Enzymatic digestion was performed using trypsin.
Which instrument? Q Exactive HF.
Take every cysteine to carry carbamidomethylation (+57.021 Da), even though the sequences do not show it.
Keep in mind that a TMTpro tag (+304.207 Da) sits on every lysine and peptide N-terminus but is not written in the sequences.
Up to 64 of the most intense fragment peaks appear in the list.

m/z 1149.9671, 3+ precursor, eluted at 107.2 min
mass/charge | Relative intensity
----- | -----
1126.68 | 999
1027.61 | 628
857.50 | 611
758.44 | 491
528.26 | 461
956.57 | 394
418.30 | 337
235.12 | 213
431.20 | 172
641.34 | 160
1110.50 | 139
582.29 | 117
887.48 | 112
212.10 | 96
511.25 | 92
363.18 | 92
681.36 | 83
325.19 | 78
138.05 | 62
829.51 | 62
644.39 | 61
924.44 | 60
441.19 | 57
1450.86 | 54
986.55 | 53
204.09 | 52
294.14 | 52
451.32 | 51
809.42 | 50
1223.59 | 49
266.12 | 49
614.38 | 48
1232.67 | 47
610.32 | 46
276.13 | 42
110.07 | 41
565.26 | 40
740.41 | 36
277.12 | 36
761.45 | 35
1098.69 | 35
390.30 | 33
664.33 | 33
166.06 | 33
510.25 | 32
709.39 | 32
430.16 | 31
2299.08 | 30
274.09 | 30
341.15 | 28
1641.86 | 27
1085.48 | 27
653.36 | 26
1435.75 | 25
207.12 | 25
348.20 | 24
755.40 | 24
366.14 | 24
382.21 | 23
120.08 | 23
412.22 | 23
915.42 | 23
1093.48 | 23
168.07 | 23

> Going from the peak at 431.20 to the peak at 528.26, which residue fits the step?
The gap is 97.06, which matches proline (P), residue mass 97.05.

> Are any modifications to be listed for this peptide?
No modifications to list.

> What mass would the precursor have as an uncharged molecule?
(m/z − 1.00728) × 3 = 3446.879 Da.

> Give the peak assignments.
110.07 [imm. H], 120.08 [imm. F], 207.12 [int PH-CO], 212.10 [int PN], 235.12 [int PH], 266.12 [int HQ], 276.13 [y2-H2O], 277.12 [y2-NH3], 294.14 [y2], 325.19 [int PNL], 341.15 [int PEN], 348.20 [int IPH], 363.18 [int PHQ], 382.21 [int AVPN], 390.30 [a1], 418.30 [b1], 430.16 [int QDAD], 431.20 [y3], 510.25 [y4-H2O], 511.25 [int PNLGE], 528.26 [y4], 582.29 [int PNLGEA], 610.32 [int PENVVA], 641.34 [y5], 644.39 [b3], 740.41 [y6], 758.44 [b4], 829.51 [a5], 857.50 [b5], 887.48 [y7], 956.57 [b6], 986.55 [y8], 1027.61 [b7], 1098.69 [a8], 1126.68 [b8], 1450.86 [b11], 1641.86 [y14]

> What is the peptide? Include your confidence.
LPENVVAVPNLGEAVQDADLLVFVIPHQF
Match confidence: 0.99

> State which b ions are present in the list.
b1, b3, b4, b5, b6, b7, b8 and b11.

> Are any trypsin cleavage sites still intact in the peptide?
The peptide contains none.

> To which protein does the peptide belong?
Glycerol-3-phosphate dehydrogenase [NAD(+)] (Gpd1l, D3ZAP9), residues 71 to 99 (other genes whose proteins hold it: 1).